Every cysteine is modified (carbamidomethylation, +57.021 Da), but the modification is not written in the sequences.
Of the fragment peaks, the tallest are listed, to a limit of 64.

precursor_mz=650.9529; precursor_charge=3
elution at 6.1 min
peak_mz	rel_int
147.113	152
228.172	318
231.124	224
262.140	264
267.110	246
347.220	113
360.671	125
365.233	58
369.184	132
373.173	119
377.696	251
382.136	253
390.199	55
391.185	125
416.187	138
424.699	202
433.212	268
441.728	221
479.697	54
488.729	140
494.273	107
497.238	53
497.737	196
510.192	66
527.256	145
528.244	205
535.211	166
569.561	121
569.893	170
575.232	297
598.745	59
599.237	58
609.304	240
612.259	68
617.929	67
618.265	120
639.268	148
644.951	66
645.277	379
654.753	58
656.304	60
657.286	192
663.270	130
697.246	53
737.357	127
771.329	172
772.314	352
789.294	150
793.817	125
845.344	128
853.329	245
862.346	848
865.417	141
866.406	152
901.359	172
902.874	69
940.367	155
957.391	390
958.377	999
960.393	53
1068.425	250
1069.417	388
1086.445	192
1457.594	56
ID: VKHEDQQQGEDEHQ[Deamidated]DK
Confidence: 98%
Mods: deamidation on Q14
Error: +0.9 ppm
Explained intensity: 76%
Measured neutral mass: 1949.837 Da
What each peak is:
m/z 147.113: y1
m/z 228.172: b2
m/z 262.140: y2
m/z 267.110: internal-HE
m/z 347.220: b3-H2O
m/z 360.671: b6-NH3++
m/z 365.233: b3
m/z 369.184: b6++
m/z 373.173: y3-H2O
m/z 382.136: internal-HED
m/z 391.185: y3
m/z 424.699: b7-NH3++
m/z 433.212: b7++
m/z 479.697: y8++
m/z 488.729: b8-NH3++
m/z 494.273: b4
m/z 497.238: b8++
m/z 528.244: y4
m/z 535.211: y9-NH3++
m/z 575.232: y14+++
m/z 598.745: y10-H2O++
m/z 599.237: y10-NH3++
m/z 609.304: b5
m/z 617.929: y15+++
m/z 618.265: y15+++ isotope
m/z 639.268: y5-H2O
m/z 644.951: precursor-H2O+++
m/z 645.277: precursor-NH3+++
m/z 657.286: y5
m/z 663.270: y11-NH3++
m/z 737.357: b6
m/z 772.314: y6
m/z 793.817: y13++
m/z 853.329: y14-H2O++
m/z 862.346: y14++
m/z 865.417: b7
m/z 901.359: y7
m/z 902.874: b15++
m/z 940.367: y8-H2O
m/z 958.377: y8
m/z 1068.425: y9-H2O
m/z 1069.417: y9-NH3
m/z 1086.445: y9
m/z 1457.594: y12

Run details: Organism: Homo sapiens. Breast milk peptide extracts analysed by HPLC-high resolution MS/MS on a Q Exactive instrument; peptides matched to bovine milk proteins. Conditions of this sample: material: breast milk. Proteins were proteolysed with trypsin. Fragmentation = HCD.